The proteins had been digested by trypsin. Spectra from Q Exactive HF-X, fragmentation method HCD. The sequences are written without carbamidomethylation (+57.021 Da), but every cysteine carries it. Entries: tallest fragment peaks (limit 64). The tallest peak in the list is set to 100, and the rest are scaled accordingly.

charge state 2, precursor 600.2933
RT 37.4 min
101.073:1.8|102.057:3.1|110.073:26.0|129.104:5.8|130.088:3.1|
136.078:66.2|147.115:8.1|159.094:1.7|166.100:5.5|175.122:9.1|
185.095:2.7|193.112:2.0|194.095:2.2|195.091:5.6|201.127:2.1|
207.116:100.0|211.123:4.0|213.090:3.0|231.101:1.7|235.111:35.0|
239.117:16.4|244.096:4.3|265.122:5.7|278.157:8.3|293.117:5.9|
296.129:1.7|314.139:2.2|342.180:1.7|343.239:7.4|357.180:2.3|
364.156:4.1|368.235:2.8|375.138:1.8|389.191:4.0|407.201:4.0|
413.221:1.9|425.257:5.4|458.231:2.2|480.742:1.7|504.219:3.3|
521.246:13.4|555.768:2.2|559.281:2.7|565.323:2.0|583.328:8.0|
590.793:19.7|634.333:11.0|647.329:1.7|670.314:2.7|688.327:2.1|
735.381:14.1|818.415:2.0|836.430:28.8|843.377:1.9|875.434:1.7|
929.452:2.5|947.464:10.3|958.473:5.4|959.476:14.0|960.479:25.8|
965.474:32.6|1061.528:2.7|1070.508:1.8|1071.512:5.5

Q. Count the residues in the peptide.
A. 10 residues long.

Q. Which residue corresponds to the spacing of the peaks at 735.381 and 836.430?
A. The separation is 101.049, consistent with threonine (T) at residue mass 101.048.

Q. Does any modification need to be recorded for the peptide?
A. Modifications to report: none.

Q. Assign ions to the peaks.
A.
  102.06 imm. E
  129.10 y1-H2O
  130.09 y1-NH3
  136.08 imm. Y
  147.12 y1
  207.12 a2
  213.09 int ET-H2O
  231.10 int ET
  235.11 b2
  244.10 int NE
  265.12 int YE-CO
  278.16 y2
  293.12 int YE
  357.18 int LNE
  364.16 b3
  375.14 int NEM
  389.19 y3-H2O
  407.20 y3
  458.23 int TLNE
  504.22 y4-NH3
  521.25 y4
  555.77 y9-H2O++
  634.33 y5
  735.38 y6
  818.42 y7-H2O
  836.43 y7
  947.46 y8-H2O
  965.47 y8

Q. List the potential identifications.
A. AYETTLNEMK
How sure: secure, 99%